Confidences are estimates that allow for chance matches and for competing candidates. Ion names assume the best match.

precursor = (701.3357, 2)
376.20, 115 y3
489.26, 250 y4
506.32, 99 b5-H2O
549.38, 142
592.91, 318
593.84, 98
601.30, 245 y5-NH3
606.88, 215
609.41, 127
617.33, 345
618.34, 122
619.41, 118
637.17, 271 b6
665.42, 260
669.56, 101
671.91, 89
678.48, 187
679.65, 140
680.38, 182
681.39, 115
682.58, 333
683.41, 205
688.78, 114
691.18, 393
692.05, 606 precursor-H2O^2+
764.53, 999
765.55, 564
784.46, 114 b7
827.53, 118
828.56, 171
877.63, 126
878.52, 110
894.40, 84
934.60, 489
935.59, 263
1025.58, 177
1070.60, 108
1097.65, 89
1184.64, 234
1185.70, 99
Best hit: STDYGIFQ(deam)INSR
Conf.: 45%
Runners-up: STDYGIFQINSR isolated at M+1 40%

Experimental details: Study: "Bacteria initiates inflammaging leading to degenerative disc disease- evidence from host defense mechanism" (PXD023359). The sample material stems from Homo sapiens. Sample conditions: clinical group: normal disc. Peptides were produced with trypsin as the protease. Peptides were fragmented with CID and the spectra were recorded on LTQ Orbitrap Velos. Fragment tolerance: 0.5 m/z.